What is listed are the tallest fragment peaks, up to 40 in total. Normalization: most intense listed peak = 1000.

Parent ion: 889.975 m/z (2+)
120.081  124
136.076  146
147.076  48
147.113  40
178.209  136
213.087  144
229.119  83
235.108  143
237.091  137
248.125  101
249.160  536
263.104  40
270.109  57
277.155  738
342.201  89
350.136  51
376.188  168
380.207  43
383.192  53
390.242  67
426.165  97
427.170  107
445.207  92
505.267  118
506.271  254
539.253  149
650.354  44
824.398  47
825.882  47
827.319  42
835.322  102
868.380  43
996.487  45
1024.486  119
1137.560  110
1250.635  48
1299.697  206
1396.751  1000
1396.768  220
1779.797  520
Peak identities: 147.11 = y1 +K; 1299.70 = y11; 650.35 = y11 2+; 1396.75 = y12 +P; 383.19 = b4; 270.11 = GPD internal
Matches:
1. LGPDPPC(+57.02)NELLAELIK, probability 60%
Observed mass: 1777.935 Da

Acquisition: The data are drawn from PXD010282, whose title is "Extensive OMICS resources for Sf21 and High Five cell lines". Organisms in this study: Spodoptera frugiperda and Trichoplusia ni. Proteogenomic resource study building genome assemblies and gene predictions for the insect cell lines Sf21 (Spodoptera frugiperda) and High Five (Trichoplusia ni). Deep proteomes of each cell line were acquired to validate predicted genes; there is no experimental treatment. Sample details: strain: High Five; material: cells; extract: tryptic peptides, high pH reversed-phase prefractionated; method: MaxQuant Andromeda peak list, HCD FTMS. The sample was digested using trypsin. These are deconvoluted peaks, so an ion of higher charge, the precursor included, can appear at its 1+ m/z.